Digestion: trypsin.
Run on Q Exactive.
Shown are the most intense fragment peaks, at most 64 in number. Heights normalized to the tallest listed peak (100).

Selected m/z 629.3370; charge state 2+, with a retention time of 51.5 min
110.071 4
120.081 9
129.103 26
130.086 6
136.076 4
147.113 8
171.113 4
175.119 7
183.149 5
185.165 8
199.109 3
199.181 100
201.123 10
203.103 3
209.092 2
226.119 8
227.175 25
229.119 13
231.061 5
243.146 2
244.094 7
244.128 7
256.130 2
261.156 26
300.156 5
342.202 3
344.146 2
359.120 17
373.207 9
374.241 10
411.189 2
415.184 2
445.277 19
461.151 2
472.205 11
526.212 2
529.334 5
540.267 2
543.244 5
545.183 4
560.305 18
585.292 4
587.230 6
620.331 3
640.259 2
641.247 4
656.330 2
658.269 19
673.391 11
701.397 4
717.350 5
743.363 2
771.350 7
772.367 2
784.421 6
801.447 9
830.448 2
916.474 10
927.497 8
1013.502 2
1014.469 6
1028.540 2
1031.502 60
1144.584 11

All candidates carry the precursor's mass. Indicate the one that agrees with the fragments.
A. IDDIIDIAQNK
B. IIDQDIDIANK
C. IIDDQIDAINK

The answer is C, IIDDQIDAINK. Matching b and y ions: 6 for A, 11 for B and 13 for C.

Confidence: 99%
Labelled peaks: 147.113 y1+ +K, 261.156 y2+ +N, 374.241 y3+ +I, 445.277 y4+ +A, 560.305 y5+ +D, 673.391 y6+ +I, 801.447 y7+ +Q, 916.474 y8+ +D, 1031.502 y9+ +D, 1144.584 y10+ +I, 227.175 b2+ +II, 342.202 b3+ +D, 585.292 b5+ +DQ, 129.103 y1-H2O+, 130.086 y1-NH3+, 243.146 y2-H2O+, 244.128 y2-NH3+, 784.421 y7-NH3+, 1014.469 y9-NH3+, 199.181 a2+, 620.331 parent-H2O++, 201.123 internal ID-CO, 229.119 internal ID, 231.061 internal DD, 244.094 internal DQ, 300.156 internal IDA, 344.146 internal IDD, 359.120 internal DDQ, 472.205 internal IDDQ